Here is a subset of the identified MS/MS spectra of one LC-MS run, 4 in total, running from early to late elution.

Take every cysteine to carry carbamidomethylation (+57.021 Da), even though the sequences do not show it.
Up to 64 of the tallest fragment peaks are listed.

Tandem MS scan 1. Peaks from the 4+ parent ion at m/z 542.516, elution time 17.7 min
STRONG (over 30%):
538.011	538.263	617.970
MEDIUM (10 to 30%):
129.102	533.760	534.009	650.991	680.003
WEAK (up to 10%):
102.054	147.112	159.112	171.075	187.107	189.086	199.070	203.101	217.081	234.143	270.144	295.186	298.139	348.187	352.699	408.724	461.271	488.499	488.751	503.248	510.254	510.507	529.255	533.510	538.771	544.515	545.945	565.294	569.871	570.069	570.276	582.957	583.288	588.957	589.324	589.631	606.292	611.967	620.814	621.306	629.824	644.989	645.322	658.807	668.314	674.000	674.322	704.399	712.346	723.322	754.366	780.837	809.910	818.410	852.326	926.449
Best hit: ESVSEKTERSNSEDKLNSK
Estimated confidence: 99%
Modified residues: none; Calculated monoisotopic mass: 2166.0400 Da; Share of listed intensity explained: 77%; Protein's organism: Homo sapiens
Peaks accounted for: 102.054 a1, 129.102 y1-H2O, 147.112 y1, 159.112 int SV-CO, 187.107 int SV, 189.086 a2, 199.070 b2-H2O, 217.081 b2, 234.143 y2, 295.186 y5++, 298.139 b3-H2O, 348.187 y3, 352.699 y6++, 461.271 y4, 488.499 y17++++, 488.751 y17++++ isotope, 503.248 y13+++, 510.254 y18++++, 510.507 y18++++ isotope, 538.011 parent-H2O++++, 538.263 parent-NH3++++, 545.945 y14+++, 588.957 y15+++, 617.970 y16+++, 650.991 y17+++, 658.807 b12-H2O++, 674.322 b18+++, 680.003 y18+++, 704.399 y6, 723.322 b13-H2O++, 754.366 y13++, 780.837 b14-H2O++, 809.910 y14-NH3++, 818.410 y14++, 926.449 y16++

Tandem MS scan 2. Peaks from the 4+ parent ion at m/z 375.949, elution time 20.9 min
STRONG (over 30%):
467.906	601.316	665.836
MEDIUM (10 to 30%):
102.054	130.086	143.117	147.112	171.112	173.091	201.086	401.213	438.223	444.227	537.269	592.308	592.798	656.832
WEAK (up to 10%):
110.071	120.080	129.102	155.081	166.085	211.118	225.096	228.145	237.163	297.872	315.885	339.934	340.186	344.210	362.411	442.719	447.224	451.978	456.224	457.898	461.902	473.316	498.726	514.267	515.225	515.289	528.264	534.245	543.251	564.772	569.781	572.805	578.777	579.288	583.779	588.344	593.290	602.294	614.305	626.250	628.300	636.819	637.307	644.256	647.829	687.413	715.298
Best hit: VAEGDRADVDRAVK
Estimated confidence: 99%
Modified residues: none; Calculated monoisotopic mass: 1499.7692 Da; Share of listed intensity explained: 70%; Protein's organism: Homo sapiens
Peaks accounted for: 102.054 E immonium, 129.102 y1-H2O, 130.086 y1-NH3, 143.117 a2, 147.112 y1, 171.112 b2, 173.091 int AE-CO, 201.086 int AE, 228.145 int RA, 237.163 y4++, 344.210 y6++, 401.213 y11+++, 444.227 y12+++, 467.906 y13+++, 473.316 y4, 515.289 y9++, 572.805 y10++, 583.779 b11-H2O++, 588.344 y5, 592.308 y11-H2O++, 601.316 y11++, 628.300 b6, 656.832 y12-H2O++, 665.836 y12++, 687.413 y6

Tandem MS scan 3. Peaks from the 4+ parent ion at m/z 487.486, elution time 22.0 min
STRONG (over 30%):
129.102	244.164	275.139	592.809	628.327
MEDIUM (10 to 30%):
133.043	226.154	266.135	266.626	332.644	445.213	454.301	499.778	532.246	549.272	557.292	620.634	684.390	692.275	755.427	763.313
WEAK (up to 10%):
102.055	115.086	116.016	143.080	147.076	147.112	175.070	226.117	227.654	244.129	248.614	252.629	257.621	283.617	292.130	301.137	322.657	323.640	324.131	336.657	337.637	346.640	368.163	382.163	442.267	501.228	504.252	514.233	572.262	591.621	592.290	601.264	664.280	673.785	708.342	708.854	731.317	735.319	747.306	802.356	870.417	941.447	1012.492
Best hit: SSRNSCAADDKATEPLPK
Estimated confidence: 99%
Modified residues: only the fixed ones; Calculated monoisotopic mass: 1945.9164 Da; Share of listed intensity explained: 75%; Protein's organism: Homo sapiens
Peaks accounted for: 102.055 E immonium, 115.086 int AA-CO, 129.102 y1-H2O, 133.043 C(cam) immonium, 143.080 int AA, 147.076 a2, 147.112 y1, 175.070 b2, 226.154 y2-H2O, 227.654 y4++, 244.129 int DK, 244.164 y2, 257.621 b5-H2O++, 266.626 b5++, 337.637 b6-H2O++, 346.640 b6++, 382.163 b7++, 442.267 y8++, 445.213 b4, 454.301 y4, 499.778 y9++, 504.252 a5, 514.233 b5-H2O, 532.246 b5, 557.292 y10++, 591.621 y16+++, 592.809 y11++, 620.634 y17+++, 628.327 y12++, 664.280 a6, 673.785 b13-H2O++, 684.390 y6, 692.275 b6, 708.342 y13++, 735.319 a7, 755.427 y7, 763.313 b7

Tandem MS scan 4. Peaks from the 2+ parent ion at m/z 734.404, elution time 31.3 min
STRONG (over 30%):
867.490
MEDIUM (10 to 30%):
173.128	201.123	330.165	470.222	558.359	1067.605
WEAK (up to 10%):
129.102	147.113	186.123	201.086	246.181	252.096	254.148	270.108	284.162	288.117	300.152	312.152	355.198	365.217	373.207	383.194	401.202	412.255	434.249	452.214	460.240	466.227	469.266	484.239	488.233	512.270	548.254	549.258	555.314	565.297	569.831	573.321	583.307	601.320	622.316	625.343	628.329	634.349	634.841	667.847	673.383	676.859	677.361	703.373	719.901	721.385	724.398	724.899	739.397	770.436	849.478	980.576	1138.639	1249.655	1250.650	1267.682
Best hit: TVEASLPPDPSKVK
Estimated confidence: 99%
Modified residues: none; Calculated monoisotopic mass: 1466.7981 Da; Share of listed intensity explained: 81%; Protein's organism: Homo sapiens
Peaks accounted for: 129.102 y1-H2O, 147.113 y1, 173.128 a2, 201.086 int EA, 201.123 b2, 246.181 y2, 270.108 int EAS-H2O, 288.117 int EAS, 300.152 int VEA, 312.152 b3-H2O, 330.165 b3, 373.207 a4, 383.194 b4-H2O, 401.202 b4, 412.255 int PSKV, 434.249 y8++, 460.240 a5, 470.222 b5-H2O, 488.233 b5, 558.359 y5, 569.831 y11++, 573.321 a6, 583.307 b6-H2O, 601.320 b6, 622.316 int PPDPSK, 625.343 y12-H2O++, 634.349 y12++, 673.383 y6, 770.436 y7, 849.478 y8-H2O, 867.490 y8, 980.576 y9, 1067.605 y10, 1138.639 y11, 1250.650 y12-NH3, 1267.682 y12

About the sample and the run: Species of origin: Homo sapiens. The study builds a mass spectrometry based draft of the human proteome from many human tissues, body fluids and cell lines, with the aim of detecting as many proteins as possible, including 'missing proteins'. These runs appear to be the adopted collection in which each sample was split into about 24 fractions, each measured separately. Note that fragmentation was by HCD.